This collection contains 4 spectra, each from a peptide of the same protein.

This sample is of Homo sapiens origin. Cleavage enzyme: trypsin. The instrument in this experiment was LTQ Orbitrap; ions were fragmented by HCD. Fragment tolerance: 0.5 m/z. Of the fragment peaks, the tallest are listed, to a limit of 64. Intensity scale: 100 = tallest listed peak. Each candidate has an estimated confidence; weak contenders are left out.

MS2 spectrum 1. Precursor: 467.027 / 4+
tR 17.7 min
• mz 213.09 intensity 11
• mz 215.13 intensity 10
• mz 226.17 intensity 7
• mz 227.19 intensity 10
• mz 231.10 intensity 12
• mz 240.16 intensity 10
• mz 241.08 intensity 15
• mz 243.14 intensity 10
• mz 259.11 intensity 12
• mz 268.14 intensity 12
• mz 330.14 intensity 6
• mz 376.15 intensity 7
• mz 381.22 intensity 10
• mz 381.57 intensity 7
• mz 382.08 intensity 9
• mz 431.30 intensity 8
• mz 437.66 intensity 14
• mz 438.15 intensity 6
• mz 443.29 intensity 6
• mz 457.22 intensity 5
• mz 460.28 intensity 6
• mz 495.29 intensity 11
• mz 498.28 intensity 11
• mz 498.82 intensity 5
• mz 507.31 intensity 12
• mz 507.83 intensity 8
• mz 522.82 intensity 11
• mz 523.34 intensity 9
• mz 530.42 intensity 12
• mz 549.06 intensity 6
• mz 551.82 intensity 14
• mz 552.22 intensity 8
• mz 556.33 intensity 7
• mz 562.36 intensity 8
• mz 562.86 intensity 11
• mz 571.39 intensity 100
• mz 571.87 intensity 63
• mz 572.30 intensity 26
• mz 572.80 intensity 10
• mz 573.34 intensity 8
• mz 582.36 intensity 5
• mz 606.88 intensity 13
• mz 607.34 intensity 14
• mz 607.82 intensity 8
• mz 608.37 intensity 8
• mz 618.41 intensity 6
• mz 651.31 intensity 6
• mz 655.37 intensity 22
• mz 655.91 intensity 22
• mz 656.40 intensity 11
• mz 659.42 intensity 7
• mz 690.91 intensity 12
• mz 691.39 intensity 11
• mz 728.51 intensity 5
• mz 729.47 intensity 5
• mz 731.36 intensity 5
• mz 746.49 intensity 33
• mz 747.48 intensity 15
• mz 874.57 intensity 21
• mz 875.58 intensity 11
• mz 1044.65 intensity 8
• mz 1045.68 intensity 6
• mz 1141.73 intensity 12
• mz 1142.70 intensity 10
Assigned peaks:
* 431.30 = y3
* 530.42 = y4
* 659.42 = y5
* 746.49 = y6
* 874.57 = y7
* 1044.65 = y9
* 522.82 = y9++
* 1141.73 = y10
* 571.39 = y10++
* 607.34 = y11++
* 655.37 = y12++
* 690.91 = y13++
* 227.19 = b2
* 556.33 = b5
* 728.51 = y6-H2O
* 562.36 = y10-H2O++
* 437.66 = y12+++ or y7++
* 747.48 = y6 iso1
* 875.58 = y7 iso1
* 1045.68 = y9 iso1
* 1142.70 = y10 iso1
Proposed sequence: IIEEAPAPGIKSEVRKK [0.99]

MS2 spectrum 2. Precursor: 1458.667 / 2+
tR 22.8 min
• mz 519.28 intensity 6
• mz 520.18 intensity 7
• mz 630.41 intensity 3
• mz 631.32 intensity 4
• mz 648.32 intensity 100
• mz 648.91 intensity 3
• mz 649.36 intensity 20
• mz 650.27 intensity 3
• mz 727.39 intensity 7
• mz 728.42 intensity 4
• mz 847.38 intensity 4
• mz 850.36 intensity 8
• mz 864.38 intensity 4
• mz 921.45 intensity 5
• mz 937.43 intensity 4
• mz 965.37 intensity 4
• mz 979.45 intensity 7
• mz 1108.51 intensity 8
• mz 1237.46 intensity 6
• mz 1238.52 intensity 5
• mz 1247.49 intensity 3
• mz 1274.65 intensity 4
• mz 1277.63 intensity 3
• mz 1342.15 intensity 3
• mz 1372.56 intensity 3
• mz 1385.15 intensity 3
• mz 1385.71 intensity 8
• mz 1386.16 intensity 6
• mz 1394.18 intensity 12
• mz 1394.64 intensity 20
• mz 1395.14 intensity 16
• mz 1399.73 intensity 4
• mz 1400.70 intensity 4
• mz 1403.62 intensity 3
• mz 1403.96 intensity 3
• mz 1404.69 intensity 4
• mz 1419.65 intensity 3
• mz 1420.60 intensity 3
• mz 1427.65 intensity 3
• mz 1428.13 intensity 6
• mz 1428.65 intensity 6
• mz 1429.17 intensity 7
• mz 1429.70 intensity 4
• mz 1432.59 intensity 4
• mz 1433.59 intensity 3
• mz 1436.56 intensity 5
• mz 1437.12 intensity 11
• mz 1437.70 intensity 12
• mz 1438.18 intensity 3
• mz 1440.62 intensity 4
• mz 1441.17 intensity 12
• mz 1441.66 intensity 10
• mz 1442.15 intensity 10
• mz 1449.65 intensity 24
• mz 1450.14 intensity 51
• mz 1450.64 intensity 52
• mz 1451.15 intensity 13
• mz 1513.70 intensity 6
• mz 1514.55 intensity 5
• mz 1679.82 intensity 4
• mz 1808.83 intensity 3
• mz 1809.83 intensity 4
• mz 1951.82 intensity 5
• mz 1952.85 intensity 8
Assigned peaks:
* 520.18 = y4
* 648.32 = y5
* 850.36 = y7
* 979.45 = y8
* 1108.51 = y9
* 1237.46 = y10
* 1513.70 = y12
* 1951.82 = y16
* 1394.64 = y24++
* 727.39 = b7
* 864.38 = b8
* 965.37 = b9
* 1274.65 = b12
* 1403.62 = b13
* 1679.82 = b15
* 1808.83 = b16
* 630.41 = y5-H2O
* 631.32 = y5-NH3
* 847.38 = b8-NH3
* 1385.71 = b13-H2O
* 937.43 = a9
* 1450.14 = p-H2O++
* 1450.64 = p-NH3++
* 728.42 = b7 iso1
* 1238.52 = y10 iso1
* 1514.55 = y12 iso1
* 1809.83 = b16 iso1
* 1952.85 = y16 iso1
Proposed sequence: EGAQANRHTPLVEFEEEESDKRESE [0.99]

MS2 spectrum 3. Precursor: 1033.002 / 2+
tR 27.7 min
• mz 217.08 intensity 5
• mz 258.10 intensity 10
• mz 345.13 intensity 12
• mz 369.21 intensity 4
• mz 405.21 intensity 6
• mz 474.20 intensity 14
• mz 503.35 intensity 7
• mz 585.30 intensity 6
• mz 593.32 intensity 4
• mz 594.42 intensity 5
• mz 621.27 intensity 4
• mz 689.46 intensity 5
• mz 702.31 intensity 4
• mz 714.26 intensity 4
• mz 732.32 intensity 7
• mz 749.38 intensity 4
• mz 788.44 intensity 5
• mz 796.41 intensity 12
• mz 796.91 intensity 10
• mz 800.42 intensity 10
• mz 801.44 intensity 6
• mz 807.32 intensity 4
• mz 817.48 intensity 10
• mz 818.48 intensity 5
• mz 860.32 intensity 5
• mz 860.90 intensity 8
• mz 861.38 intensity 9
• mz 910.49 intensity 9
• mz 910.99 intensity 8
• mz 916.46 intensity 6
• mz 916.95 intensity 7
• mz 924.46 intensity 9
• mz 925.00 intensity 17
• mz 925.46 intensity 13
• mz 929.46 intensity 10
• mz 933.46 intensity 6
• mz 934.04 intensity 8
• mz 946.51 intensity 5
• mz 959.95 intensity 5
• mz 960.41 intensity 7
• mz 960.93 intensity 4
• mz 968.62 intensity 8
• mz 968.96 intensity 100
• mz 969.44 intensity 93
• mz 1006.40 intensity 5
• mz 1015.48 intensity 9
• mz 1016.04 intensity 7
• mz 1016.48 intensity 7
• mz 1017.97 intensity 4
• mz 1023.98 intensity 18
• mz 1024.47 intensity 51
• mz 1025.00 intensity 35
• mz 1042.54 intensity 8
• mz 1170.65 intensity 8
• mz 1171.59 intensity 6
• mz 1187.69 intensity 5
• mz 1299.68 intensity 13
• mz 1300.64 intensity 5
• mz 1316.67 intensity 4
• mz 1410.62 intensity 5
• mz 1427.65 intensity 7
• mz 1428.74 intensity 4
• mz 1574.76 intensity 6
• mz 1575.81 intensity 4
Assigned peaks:
* 503.35 = y4
* 817.48 = y7
* 946.51 = y8
* 1187.69 = y10
* 594.42 = y10++
* 1316.67 = y11
* 796.41 = y13++
* 860.90 = y14++
* 925.00 = y15++
* 217.08 = b2
* 345.13 = b3
* 474.20 = b4
* 621.27 = b5
* 749.38 = b6
* 1006.40 = b8
* 924.46 = b15++
* 800.42 = y7-NH3
* 929.46 = y8-NH3
* 1042.54 = y9-NH3
* 1170.65 = y10-NH3
* 1299.68 = y11-NH3
* 1427.65 = y12-NH3
* 1574.76 = y13-NH3
* 732.32 = b6-NH3
* 860.32 = b7-H2O
* 861.38 = b7-NH3
* 593.32 = a5
* 1024.47 = p-H2O++
* 801.44 = y7-NH3 iso1
* 818.48 = y7 iso1
* 1171.59 = y10-NH3 iso1
* 1300.64 = y11-NH3 iso1
* 1428.74 = y12-NH3 iso1
* 1575.81 = y13-NH3 iso1
Proposed sequence: SEQEFQEQLESARREAK [0.99]

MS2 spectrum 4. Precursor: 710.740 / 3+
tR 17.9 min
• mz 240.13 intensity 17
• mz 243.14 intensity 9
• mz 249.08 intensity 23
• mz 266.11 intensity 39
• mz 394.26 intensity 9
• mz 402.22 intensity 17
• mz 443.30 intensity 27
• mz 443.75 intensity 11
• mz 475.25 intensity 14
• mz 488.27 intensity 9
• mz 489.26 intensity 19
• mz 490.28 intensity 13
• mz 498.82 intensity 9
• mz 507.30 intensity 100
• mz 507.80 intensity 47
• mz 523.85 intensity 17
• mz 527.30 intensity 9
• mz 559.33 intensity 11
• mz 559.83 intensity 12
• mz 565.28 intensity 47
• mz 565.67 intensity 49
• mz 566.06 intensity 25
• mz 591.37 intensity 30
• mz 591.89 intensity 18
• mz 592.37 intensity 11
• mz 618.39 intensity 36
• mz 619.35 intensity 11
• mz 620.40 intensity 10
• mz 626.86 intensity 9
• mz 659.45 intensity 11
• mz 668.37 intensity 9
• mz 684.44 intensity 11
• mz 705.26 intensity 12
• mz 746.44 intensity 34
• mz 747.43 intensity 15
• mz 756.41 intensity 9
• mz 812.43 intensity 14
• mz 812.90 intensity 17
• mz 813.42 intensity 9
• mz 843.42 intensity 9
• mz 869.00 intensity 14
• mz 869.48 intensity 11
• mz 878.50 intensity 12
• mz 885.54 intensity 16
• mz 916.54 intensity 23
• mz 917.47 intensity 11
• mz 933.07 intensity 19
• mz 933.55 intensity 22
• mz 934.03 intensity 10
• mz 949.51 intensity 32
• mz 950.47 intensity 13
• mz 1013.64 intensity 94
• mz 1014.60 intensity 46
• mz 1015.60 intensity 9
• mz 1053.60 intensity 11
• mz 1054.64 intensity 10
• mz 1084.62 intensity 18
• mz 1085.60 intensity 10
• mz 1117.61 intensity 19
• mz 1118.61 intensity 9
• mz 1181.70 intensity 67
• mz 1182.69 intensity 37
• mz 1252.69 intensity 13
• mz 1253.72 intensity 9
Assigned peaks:
* 402.22 = y3
* 618.39 = y5
* 746.44 = y6
* 916.54 = y8
* 1013.64 = y9
* 507.80 = y9++
* 1084.62 = y10
* 1181.70 = y11
* 591.37 = y11++
* 1252.69 = y12
* 626.86 = y12++
* 812.43 = y15++
* 869.00 = y16++
* 933.07 = y17++
* 266.11 = b2
* 394.26 = b3
* 878.50 = b7
* 949.51 = b8
* 475.25 = b8++
* 523.85 = b9++
* 1117.61 = b10
* 559.33 = b10++
* 249.08 = b2-NH3
* 489.26 = b4-H2O
* 619.35 = y5 iso1
* 747.43 = y6 iso1
* 917.47 = y8 iso1
* 950.47 = b8 iso1
* 1014.60 = y9 iso1
* 1085.60 = y10 iso1
* 1118.61 = b10 iso1
* 1182.69 = y11 iso1
* 1253.72 = y12 iso1
Proposed sequence: HQKIIEEAPAPGIKSEVRK [0.99]

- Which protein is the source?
  Methylcrotonoyl-CoA carboxylase subunit alpha, mitochondrial (MCCC1, Q96RQ3).

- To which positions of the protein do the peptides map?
  SEQEFQEQLESARREAK (220-236), HQKIIEEAPAPGIKSEVRK (282-300), IIEEAPAPGIKSEVRKK (285-301), EGAQANRHTPLVEFEEEESDKRESE (701-725).

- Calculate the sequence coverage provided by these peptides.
  The sequence coverage is 62 of 725 residues, equal to 9%.